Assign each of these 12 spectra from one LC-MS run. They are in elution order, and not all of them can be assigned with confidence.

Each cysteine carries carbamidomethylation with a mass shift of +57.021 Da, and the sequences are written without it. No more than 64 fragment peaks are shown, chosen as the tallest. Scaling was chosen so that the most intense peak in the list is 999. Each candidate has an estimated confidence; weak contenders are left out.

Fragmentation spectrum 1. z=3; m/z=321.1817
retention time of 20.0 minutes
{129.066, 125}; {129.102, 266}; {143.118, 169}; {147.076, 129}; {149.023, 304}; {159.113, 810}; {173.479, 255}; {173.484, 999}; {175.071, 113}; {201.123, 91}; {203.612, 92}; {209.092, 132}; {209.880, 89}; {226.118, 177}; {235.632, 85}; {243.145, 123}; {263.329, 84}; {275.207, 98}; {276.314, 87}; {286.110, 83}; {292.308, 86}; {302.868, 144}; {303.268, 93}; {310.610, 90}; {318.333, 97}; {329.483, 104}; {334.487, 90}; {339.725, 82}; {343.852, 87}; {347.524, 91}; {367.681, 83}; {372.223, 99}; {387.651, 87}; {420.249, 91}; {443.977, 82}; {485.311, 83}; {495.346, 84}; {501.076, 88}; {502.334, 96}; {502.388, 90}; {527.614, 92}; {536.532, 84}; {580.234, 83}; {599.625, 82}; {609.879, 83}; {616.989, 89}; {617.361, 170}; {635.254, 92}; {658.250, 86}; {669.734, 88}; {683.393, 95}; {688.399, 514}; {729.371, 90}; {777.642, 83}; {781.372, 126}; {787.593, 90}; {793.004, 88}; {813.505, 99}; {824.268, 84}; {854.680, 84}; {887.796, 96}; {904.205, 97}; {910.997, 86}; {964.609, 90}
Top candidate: unassigned

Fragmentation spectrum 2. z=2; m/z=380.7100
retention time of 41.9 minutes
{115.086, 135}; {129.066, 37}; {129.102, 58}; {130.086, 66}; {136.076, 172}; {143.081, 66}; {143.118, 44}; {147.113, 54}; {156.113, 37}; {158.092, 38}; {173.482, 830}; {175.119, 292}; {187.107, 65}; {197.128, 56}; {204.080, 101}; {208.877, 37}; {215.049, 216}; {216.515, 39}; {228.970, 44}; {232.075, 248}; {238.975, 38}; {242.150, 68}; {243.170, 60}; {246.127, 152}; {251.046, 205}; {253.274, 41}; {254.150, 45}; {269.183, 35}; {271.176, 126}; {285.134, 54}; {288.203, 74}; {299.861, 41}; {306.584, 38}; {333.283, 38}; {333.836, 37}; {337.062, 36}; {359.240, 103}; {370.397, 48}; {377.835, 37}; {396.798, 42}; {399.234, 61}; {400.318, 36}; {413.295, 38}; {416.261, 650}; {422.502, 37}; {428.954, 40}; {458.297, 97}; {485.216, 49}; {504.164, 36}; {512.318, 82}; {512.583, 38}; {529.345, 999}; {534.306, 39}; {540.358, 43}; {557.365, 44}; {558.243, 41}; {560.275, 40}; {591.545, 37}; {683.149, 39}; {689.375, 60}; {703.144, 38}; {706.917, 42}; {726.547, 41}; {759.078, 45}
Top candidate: ACLGALR
Certainty: 99%
Chemical formula: C31H57N11O9S
Bonds covered: 6 of 6
Fragment assignments:
{115.086, 135} n/a; {129.066, 37} internal GA; {129.102, 58} n/a; {130.086, 66} n/a; {136.076, 172} n/a; {143.081, 66} n/a; {143.118, 44} n/a; {147.113, 54} n/a; {156.113, 37} n/a; {158.092, 38} y1-NH3; {173.482, 830} n/a; {175.119, 292} y1; {187.107, 65} n/a; {197.128, 56} n/a; {204.080, 101} a2; {208.877, 37} n/a; {215.049, 216} n/a; {216.515, 39} n/a; {228.970, 44} n/a; {232.075, 248} b2; {238.975, 38} n/a; {242.150, 68} internal LGA; {243.170, 60} n/a; {246.127, 152} n/a; {251.046, 205} n/a; {253.274, 41} n/a; {254.150, 45} n/a; {269.183, 35} n/a; {271.176, 126} y2-NH3; {285.134, 54} n/a; {288.203, 74} y2; {299.861, 41} n/a; {306.584, 38} n/a; {333.283, 38} n/a; {333.836, 37} n/a; {337.062, 36} n/a; {359.240, 103} y3; {370.397, 48} n/a; {377.835, 37} n/a; {396.798, 42} n/a; {399.234, 61} y4-NH3; {400.318, 36} n/a; {413.295, 38} n/a; {416.261, 650} y4; {422.502, 37} n/a; {428.954, 40} n/a; {458.297, 97} n/a; {485.216, 49} n/a; {504.164, 36} n/a; {512.318, 82} y5-NH3; {512.583, 38} n/a; {529.345, 999} y5; {534.306, 39} n/a; {540.358, 43} n/a; {557.365, 44} n/a; {558.243, 41} n/a; {560.275, 40} n/a; {591.545, 37} n/a; {683.149, 39} n/a; {689.375, 60} y6; {703.144, 38} n/a; {706.917, 42} n/a; {726.547, 41} n/a; {759.078, 45} n/a

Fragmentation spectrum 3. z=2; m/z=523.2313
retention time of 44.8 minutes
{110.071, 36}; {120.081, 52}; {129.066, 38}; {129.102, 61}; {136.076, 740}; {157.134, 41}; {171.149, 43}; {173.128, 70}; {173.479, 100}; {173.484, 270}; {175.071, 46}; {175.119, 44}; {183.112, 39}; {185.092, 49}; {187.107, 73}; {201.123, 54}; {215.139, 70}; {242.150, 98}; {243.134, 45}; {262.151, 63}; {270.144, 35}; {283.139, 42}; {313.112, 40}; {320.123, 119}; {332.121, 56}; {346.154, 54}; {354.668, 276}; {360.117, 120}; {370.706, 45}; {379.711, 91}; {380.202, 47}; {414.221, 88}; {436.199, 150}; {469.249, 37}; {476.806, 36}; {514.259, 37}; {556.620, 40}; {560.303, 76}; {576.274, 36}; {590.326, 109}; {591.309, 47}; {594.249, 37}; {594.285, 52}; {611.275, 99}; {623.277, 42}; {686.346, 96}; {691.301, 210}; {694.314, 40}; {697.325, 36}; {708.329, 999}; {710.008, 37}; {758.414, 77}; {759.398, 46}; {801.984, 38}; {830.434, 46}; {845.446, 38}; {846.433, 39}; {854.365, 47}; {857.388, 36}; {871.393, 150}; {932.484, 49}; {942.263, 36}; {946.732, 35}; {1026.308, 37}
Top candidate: unassigned

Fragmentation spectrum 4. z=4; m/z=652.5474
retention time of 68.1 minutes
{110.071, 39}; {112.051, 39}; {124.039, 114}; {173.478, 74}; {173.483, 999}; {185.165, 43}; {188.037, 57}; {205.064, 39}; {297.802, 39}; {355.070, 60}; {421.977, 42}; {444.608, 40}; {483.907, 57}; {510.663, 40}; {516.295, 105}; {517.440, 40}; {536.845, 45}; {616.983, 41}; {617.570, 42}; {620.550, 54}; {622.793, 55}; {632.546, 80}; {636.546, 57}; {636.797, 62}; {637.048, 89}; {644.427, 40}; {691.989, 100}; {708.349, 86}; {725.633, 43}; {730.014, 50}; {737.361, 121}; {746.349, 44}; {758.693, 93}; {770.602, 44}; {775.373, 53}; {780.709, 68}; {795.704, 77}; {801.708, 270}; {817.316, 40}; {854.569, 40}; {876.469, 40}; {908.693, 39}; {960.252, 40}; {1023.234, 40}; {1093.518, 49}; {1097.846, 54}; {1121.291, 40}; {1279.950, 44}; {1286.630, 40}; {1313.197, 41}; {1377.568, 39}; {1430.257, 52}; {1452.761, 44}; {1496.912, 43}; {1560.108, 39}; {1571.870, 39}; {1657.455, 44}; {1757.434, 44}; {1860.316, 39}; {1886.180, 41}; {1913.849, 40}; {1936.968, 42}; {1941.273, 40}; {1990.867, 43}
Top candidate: GM[+15.9949]ESICLDREELHM[+15.9949]KDDLMPR
Certainty: 25%
Also possible: other 75%
Fragment assignments:
{110.071, 39} H immonium; {112.051, 39} n/a; {124.039, 114} n/a; {173.478, 74} n/a; {173.483, 999} n/a; {185.165, 43} n/a; {188.037, 57} n/a; {205.064, 39} b2; {297.802, 39} n/a; {355.070, 60} n/a; {421.977, 42} n/a; {444.608, 40} n/a; {483.907, 57} n/a; {510.663, 40} n/a; {516.295, 105} y4; {517.440, 40} n/a; {536.845, 45} n/a; {616.983, 41} n/a; {617.570, 42} n/a; {620.550, 54} n/a; {622.793, 55} n/a; {632.546, 80} n/a; {636.546, 57} precursor-CH4SO++++; {636.797, 62} precursor-CH4SO++++ isotope; {637.048, 89} precursor-CH4SO++++ 2nd isotope; {644.427, 40} n/a; {691.989, 100} y16+++; {708.349, 86} n/a; {725.633, 43} n/a; {730.014, 50} n/a; {737.361, 121} n/a; {746.349, 44} y6; {758.693, 93} y18+++; {770.602, 44} n/a; {775.373, 53} n/a; {780.709, 68} n/a; {795.704, 77} n/a; {801.708, 270} y19+++; {817.316, 40} n/a; {854.569, 40} n/a; {876.469, 40} n/a; {908.693, 39} n/a; {960.252, 40} n/a; {1023.234, 40} n/a; {1093.518, 49} n/a; {1097.846, 54} n/a; {1121.291, 40} n/a; {1279.950, 44} n/a; {1286.630, 40} n/a; {1313.197, 41} n/a; {1377.568, 39} n/a; {1430.257, 52} n/a; {1452.761, 44} n/a; {1496.912, 43} n/a; {1560.108, 39} n/a; {1571.870, 39} n/a; {1657.455, 44} n/a; {1757.434, 44} n/a; {1860.316, 39} n/a; {1886.180, 41} n/a; {1913.849, 40} n/a; {1936.968, 42} n/a; {1941.273, 40} n/a; {1990.867, 43} n/a

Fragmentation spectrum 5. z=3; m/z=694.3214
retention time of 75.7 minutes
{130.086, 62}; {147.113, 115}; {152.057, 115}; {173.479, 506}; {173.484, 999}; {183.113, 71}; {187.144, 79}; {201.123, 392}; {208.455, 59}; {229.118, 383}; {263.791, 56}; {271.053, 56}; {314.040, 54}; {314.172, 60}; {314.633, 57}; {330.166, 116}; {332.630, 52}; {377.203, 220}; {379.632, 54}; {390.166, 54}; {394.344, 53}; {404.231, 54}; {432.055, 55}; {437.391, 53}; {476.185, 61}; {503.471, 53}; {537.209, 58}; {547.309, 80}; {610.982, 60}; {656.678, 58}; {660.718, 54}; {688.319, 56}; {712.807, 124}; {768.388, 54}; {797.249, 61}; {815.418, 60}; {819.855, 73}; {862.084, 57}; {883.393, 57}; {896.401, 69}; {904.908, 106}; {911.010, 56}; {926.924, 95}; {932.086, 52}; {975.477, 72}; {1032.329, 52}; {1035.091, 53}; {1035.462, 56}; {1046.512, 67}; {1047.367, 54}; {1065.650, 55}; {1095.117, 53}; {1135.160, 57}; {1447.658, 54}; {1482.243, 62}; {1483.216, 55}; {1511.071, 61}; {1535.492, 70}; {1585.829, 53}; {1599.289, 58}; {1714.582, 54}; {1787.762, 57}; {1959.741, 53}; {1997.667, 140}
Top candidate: unassigned

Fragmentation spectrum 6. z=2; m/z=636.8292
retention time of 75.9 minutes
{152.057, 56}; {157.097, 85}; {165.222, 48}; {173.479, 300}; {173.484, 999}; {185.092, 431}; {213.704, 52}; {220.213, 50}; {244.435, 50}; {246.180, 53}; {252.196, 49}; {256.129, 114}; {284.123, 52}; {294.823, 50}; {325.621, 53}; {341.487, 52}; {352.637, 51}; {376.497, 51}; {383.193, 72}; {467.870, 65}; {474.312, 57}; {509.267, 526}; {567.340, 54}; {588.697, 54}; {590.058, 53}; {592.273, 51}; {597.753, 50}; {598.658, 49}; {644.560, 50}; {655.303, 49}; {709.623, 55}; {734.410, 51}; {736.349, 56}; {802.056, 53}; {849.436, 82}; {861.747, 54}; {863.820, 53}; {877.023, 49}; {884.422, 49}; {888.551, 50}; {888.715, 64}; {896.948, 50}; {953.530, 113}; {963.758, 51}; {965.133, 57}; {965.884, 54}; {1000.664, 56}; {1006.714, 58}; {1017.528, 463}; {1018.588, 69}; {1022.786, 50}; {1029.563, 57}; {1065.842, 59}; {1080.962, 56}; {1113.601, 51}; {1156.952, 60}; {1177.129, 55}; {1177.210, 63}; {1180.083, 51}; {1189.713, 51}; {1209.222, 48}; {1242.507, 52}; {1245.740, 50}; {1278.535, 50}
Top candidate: not identified

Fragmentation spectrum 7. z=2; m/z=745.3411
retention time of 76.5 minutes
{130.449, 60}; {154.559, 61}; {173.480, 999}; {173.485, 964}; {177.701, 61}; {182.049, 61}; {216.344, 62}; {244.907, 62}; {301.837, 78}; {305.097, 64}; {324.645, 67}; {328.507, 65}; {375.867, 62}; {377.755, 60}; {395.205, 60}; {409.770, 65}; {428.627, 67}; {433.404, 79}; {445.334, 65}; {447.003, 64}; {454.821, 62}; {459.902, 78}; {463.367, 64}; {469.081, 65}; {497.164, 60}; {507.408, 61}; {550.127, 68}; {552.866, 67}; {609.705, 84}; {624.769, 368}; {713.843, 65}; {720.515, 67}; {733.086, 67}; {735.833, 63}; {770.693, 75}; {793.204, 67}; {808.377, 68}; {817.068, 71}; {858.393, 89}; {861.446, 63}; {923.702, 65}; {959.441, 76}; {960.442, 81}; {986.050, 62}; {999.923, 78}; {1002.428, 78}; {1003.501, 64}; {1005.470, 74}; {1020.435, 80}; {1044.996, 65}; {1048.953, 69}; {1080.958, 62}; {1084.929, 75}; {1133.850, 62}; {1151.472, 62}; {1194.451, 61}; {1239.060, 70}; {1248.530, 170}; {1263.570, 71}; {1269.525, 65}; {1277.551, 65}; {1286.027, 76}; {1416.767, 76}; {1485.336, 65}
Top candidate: GAIPMGTDDWEAAR
Certainty: 60%
Also possible: other 40%
Fragment assignments:
{130.449, 60} n/a; {154.559, 61} n/a; {173.480, 999} n/a; {173.485, 964} n/a; {177.701, 61} n/a; {182.049, 61} n/a; {216.344, 62} n/a; {244.907, 62} n/a; {301.837, 78} n/a; {305.097, 64} n/a; {324.645, 67} n/a; {328.507, 65} n/a; {375.867, 62} n/a; {377.755, 60} n/a; {395.205, 60} n/a; {409.770, 65} n/a; {428.627, 67} n/a; {433.404, 79} n/a; {445.334, 65} n/a; {447.003, 64} n/a; {454.821, 62} n/a; {459.902, 78} n/a; {463.367, 64} n/a; {469.081, 65} n/a; {497.164, 60} n/a; {507.408, 61} n/a; {550.127, 68} n/a; {552.866, 67} n/a; {609.705, 84} n/a; {624.769, 368} y11++; {713.843, 65} n/a; {720.515, 67} n/a; {733.086, 67} n/a; {735.833, 63} n/a; {770.693, 75} n/a; {793.204, 67} n/a; {808.377, 68} n/a; {817.068, 71} n/a; {858.393, 89} n/a; {861.446, 63} n/a; {923.702, 65} n/a; {959.441, 76} n/a; {960.442, 81} n/a; {986.050, 62} n/a; {999.923, 78} n/a; {1002.428, 78} y9-H2O; {1003.501, 64} n/a; {1005.470, 74} n/a; {1020.435, 80} y9; {1044.996, 65} n/a; {1048.953, 69} n/a; {1080.958, 62} n/a; {1084.929, 75} n/a; {1133.850, 62} n/a; {1151.472, 62} y10; {1194.451, 61} n/a; {1239.060, 70} n/a; {1248.530, 170} y11; {1263.570, 71} n/a; {1269.525, 65} n/a; {1277.551, 65} n/a; {1286.027, 76} n/a; {1416.767, 76} n/a; {1485.336, 65} n/a

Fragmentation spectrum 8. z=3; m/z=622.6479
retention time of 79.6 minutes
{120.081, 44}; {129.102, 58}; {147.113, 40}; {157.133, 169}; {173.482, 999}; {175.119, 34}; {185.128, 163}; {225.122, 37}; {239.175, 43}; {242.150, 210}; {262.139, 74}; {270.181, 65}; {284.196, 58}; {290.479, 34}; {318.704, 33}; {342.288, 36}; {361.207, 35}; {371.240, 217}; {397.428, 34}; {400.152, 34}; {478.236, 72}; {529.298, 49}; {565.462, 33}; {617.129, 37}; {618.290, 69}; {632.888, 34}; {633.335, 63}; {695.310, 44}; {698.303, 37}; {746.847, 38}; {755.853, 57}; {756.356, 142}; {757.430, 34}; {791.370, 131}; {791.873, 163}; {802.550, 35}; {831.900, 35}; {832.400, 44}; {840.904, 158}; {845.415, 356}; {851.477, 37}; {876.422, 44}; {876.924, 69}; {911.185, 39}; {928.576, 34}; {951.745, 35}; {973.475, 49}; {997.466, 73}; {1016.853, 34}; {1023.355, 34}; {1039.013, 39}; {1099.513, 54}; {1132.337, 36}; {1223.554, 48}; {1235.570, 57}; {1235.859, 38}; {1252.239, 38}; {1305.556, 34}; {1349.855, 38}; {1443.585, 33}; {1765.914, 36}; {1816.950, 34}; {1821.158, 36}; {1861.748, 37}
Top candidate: no confident match
Several fragments fit a peptide of similar m/z: LAVAGAFHTSYMSPAVDK [z=3] - y1 147.11, b2 185.13, y2 262.14, b3 284.20, y3 361.21, y5 529.30, y9 997.47, y11 1235.57

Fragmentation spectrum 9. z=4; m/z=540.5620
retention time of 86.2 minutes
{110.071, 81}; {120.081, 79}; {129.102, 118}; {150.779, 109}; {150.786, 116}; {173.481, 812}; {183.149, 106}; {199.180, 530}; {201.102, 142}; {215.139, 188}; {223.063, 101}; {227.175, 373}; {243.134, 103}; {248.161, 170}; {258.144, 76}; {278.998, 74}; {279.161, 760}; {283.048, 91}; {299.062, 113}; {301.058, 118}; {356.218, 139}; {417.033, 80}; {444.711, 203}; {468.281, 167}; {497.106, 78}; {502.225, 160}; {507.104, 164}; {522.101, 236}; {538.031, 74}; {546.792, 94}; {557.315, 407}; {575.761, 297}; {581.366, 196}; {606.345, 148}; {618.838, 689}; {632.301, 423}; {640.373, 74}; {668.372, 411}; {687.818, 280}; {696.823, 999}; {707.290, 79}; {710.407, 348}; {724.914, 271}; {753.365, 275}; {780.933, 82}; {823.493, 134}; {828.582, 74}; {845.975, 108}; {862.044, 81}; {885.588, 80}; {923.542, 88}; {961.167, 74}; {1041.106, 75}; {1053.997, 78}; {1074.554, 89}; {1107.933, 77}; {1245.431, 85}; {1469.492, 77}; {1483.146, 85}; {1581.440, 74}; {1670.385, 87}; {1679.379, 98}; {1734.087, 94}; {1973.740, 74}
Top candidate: not identified
Several fragments fit a peptide of similar m/z: KEPLLELVGVHSHLGSTITK [z=4] - y2 248.16, b2 258.14, b4 468.28, b5 581.37, y6 606.35, b6 710.41, b7 823.49

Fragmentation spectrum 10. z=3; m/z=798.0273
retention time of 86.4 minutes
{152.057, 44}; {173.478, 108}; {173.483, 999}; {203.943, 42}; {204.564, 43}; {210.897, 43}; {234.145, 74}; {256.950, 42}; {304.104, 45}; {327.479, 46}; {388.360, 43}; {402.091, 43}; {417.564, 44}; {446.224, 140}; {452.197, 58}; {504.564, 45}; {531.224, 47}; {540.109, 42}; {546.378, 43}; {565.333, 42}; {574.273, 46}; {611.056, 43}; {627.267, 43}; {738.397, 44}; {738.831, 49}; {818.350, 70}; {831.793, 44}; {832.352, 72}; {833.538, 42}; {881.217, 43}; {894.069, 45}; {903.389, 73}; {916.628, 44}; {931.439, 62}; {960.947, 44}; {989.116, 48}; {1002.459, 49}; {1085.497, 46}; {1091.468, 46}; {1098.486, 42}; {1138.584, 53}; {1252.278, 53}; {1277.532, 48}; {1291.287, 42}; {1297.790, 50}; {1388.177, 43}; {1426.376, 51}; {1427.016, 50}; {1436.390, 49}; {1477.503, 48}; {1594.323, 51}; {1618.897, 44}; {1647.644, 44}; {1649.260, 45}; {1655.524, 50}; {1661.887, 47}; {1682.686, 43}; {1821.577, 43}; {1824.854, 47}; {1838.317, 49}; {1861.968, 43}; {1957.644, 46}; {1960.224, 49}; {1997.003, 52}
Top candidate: unknown

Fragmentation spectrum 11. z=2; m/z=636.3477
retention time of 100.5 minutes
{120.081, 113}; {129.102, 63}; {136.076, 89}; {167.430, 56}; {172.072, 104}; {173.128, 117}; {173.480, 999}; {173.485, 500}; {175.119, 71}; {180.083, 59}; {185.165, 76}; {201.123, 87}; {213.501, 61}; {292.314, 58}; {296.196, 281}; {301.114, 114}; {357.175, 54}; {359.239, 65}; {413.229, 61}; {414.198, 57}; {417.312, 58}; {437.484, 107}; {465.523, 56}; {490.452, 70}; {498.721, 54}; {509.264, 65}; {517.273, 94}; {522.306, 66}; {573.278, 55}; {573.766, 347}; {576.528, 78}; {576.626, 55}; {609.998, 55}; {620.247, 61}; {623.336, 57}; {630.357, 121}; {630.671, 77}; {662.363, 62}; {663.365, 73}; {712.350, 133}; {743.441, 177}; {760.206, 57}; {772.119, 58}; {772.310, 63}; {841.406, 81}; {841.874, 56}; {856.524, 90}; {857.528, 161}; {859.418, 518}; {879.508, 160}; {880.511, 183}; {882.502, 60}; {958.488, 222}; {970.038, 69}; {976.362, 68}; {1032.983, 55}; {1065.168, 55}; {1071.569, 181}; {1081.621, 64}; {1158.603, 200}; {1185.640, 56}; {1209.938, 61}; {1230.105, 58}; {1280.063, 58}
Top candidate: ISLVFTSTFEK
Certainty: 95%
Chemical formula: C60H94N12O18
Bonds covered: 5 of 10
Fragment assignments:
{120.081, 113} F immonium; {129.102, 63} y1-H2O; {136.076, 89} n/a; {167.430, 56} n/a; {172.072, 104} n/a; {173.128, 117} a2; {173.480, 999} n/a; {173.485, 500} n/a; {175.119, 71} n/a; {180.083, 59} n/a; {185.165, 76} n/a; {201.123, 87} b2; {213.501, 61} n/a; {292.314, 58} n/a; {296.196, 281} b3-H2O; {301.114, 114} n/a; {357.175, 54} n/a; {359.239, 65} n/a; {413.229, 61} n/a; {414.198, 57} n/a; {417.312, 58} n/a; {437.484, 107} n/a; {465.523, 56} n/a; {490.452, 70} n/a; {498.721, 54} n/a; {509.264, 65} n/a; {517.273, 94} n/a; {522.306, 66} n/a; {573.278, 55} n/a; {573.766, 347} n/a; {576.528, 78} n/a; {576.626, 55} n/a; {609.998, 55} n/a; {620.247, 61} n/a; {623.336, 57} n/a; {630.357, 121} n/a; {630.671, 77} n/a; {662.363, 62} n/a; {663.365, 73} n/a; {712.350, 133} y6; {743.441, 177} n/a; {760.206, 57} n/a; {772.119, 58} n/a; {772.310, 63} n/a; {841.406, 81} y7-H2O; {841.874, 56} n/a; {856.524, 90} n/a; {857.528, 161} n/a; {859.418, 518} y7; {879.508, 160} n/a; {880.511, 183} n/a; {882.502, 60} n/a; {958.488, 222} y8; {970.038, 69} n/a; {976.362, 68} n/a; {1032.983, 55} n/a; {1065.168, 55} n/a; {1071.569, 181} y9; {1081.621, 64} n/a; {1158.603, 200} y10; {1185.640, 56} n/a; {1209.938, 61} n/a; {1230.105, 58} n/a; {1280.063, 58} n/a

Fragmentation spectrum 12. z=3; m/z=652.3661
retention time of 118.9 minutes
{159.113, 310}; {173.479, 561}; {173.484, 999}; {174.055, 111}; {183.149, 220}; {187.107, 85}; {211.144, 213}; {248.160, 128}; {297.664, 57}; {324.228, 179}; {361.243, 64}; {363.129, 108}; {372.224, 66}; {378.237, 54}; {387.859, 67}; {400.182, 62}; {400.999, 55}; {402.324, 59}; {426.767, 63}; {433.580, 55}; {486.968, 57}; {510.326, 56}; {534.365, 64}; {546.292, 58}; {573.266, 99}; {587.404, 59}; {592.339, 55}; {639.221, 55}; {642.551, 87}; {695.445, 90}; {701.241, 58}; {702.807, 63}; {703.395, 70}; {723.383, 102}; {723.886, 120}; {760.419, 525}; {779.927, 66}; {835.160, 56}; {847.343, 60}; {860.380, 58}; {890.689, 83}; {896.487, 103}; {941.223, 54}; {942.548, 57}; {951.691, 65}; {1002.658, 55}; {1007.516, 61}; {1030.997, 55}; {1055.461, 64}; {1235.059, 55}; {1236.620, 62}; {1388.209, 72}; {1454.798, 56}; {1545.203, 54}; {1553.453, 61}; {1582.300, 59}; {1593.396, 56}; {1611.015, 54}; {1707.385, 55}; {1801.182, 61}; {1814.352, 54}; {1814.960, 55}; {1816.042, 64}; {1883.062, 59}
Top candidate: unassigned

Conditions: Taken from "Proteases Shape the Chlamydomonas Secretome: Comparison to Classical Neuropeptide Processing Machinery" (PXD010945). Derived from Chlamydomonas reinhardtii. Experimental condition: material: soluble secretome of mating gametes; extract: SDS-PAGE gel slice, tryptic digest. Proteins were subjected to digestion with trypsin. The peptide ions were fragmented by HCD; the mass spectrometer was Orbitrap Fusion.